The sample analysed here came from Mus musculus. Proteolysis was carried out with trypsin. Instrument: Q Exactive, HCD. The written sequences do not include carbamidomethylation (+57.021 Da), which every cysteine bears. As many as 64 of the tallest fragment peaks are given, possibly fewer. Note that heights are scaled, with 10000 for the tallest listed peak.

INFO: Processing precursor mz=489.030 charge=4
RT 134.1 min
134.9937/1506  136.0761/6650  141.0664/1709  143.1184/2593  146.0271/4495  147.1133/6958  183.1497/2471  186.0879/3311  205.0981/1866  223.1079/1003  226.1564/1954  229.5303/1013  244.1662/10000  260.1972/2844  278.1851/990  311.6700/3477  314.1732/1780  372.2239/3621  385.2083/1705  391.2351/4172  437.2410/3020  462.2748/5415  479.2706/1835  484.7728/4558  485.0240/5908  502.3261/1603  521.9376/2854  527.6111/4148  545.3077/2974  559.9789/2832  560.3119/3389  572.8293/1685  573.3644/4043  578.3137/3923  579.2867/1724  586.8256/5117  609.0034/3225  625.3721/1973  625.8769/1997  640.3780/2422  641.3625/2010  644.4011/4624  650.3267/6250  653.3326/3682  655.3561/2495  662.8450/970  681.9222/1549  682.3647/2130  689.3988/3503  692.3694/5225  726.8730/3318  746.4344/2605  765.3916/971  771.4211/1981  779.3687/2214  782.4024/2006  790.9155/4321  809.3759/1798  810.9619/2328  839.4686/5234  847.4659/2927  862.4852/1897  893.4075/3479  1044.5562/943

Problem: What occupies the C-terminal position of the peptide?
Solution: K = lysine.

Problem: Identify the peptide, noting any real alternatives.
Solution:
1. KFGEEIARLQHAAELIK: firm, 99%

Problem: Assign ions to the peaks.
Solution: 147.1133 = y1; 205.0981 = internal FG; 223.1079 = b4-NH3 2+; 260.1972 = y2; 314.1732 = internal EIA; 385.2083 = internal AAEL; 391.2351 = y7 2+; 437.2410 = b11 3+; 484.7728 = precursor-NH3 4+; 485.0240 = precursor-NH3 4+ M+1; 502.3261 = y4; 527.6111 = b14 3+; 559.9789 = y15 3+; 560.3119 = y15 3+ M+1; 573.3644 = y5; 578.3137 = b10-NH3 2+; 586.8256 = b10 2+; 609.0034 = y16 3+; 625.3721 = y11 2+; 625.8769 = y11 2+ M+1; 644.4011 = y6; 655.3561 = b11 2+; 681.9222 = y12 2+; 682.3647 = b12-NH3 2+; 746.4344 = y13 2+; 782.4024 = b14-NH3 2+; 790.9155 = b14 2+; 810.9619 = y14 2+; 839.4686 = y15 2+; 847.4659 = b15 2+
Apparently also in the isolation window: DGIHNLENIAFPK/3 at m/z 489.93, with 244.1662 = y2; 462.2748 = y4; 650.3267 = b6; 689.3988 = y6; 779.3687 = b7